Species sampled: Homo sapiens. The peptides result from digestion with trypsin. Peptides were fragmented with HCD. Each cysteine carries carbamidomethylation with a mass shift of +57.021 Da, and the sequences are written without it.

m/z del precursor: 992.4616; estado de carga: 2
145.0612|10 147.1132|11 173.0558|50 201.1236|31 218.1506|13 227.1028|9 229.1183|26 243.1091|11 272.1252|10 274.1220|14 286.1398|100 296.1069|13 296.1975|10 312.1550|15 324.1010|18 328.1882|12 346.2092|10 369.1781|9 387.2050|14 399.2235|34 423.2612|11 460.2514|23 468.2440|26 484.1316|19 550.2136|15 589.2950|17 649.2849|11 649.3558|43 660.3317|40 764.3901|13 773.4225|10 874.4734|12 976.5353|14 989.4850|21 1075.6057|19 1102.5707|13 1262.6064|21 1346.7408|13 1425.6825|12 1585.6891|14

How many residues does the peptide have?
Length: 16 residues.

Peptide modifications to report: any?
Yes, carbamylation on the N-terminus.

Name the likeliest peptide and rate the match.
[Carbamyl]-ELICYCLDTIAENQAK, probability 0.99

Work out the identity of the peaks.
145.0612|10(a1) 147.1132|11(y1) 173.0558|50(b1) 201.1236|31(y2-NH3) 218.1506|13(y2) 227.1028|9(none) 229.1183|26(int LD) 243.1091|11(int NQ) 272.1252|10(none) 274.1220|14(int IC) 286.1398|100(b2) 296.1069|13(int CY-CO) 296.1975|10(none) 312.1550|15(none) 324.1010|18(int CY) 328.1882|12(none) 346.2092|10(y3) 369.1781|9(none) 387.2050|14(int LIC) 399.2235|34(b3) 423.2612|11(none) 460.2514|23(y4) 468.2440|26(none) 484.1316|19(int CYC) 550.2136|15(none) 589.2950|17(y5) 649.2849|11(none) 649.3558|43(none) 660.3317|40(y6) 764.3901|13(none) 773.4225|10(y7) 874.4734|12(y8) 976.5353|14(none) 989.4850|21(y9) 1075.6057|19(none) 1102.5707|13(y10) 1262.6064|21(y11) 1346.7408|13(none) 1425.6825|12(y12) 1585.6891|14(y13)

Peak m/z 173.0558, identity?
m/z 173.0558, ion b1, the first residue (E), charge 1+.